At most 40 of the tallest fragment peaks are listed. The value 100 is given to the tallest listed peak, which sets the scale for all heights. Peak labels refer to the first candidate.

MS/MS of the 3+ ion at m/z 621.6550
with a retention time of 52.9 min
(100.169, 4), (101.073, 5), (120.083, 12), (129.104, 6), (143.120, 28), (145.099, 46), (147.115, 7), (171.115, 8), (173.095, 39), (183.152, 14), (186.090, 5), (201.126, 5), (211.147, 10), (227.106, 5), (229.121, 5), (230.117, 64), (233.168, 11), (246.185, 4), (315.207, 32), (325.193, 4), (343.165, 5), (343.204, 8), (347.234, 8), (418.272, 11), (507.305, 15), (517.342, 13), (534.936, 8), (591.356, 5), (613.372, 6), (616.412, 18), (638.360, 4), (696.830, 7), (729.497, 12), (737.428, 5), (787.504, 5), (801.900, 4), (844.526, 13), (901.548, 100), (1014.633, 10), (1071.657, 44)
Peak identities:
696.830,y11^2
801.900,y13^2 +PI
233.168,a2
120.083,immonium F
Sequence: LFPIINEVYNNHSM[Oxidation]R, 60%
Neutral mass: 1861.943 Da

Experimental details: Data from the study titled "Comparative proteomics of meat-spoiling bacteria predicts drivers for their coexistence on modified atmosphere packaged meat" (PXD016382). The sample: material: bacterial cells; medium: meat simulation medium; time: exponential growth phase. Protease: trypsin. Instrument: Q Exactive HF-X (fragmentation by HCD).